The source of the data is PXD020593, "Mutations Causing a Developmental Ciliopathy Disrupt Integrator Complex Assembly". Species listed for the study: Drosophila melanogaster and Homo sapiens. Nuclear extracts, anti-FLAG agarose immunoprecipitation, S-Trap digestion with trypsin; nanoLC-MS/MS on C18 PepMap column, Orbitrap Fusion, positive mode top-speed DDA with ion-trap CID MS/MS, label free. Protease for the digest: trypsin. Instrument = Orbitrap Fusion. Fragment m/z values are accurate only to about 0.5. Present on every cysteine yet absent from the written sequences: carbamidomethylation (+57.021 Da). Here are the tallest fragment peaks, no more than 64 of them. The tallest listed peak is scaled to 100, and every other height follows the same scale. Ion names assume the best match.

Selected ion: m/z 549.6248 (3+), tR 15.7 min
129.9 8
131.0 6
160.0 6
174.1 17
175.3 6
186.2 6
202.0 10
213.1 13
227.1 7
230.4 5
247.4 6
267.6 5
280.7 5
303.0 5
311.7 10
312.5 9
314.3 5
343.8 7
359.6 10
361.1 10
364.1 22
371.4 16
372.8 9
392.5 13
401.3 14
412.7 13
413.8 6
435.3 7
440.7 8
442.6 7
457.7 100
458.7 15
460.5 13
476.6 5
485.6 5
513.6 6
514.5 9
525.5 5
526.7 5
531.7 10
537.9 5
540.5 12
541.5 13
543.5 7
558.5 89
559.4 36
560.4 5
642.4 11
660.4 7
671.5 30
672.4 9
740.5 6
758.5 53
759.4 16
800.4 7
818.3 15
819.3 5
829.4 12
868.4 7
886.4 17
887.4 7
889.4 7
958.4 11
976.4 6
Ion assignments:
457.7,y4
558.5,y5 +T
671.5,y6 +I
758.5,y7 +S
829.4,y8 +A
886.4,y9 +G
460.5,b4
660.4,b6 +VT
818.3,b8 +TG
889.4,b9 +A
540.5,y5-H2O
740.5,y7-H2O
227.1,b2-NH3
642.4,b6-H2O
541.5,b5-H2O or y5-NH3
458.7,y4 isotope
672.4,y6 isotope
759.4,y7 isotope
819.3,b8 isotope
887.4,y9 isotope
Top hit: DKDTVTTGASITPNVK (99%)
Calculated mass: 1645.8523 Da
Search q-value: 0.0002
From protein: Protein asunder (Asun, Q9VEX5)
Species: Drosophila melanogaster
Order not shown by the fragments: D1-T4, V5-T6, P13-K16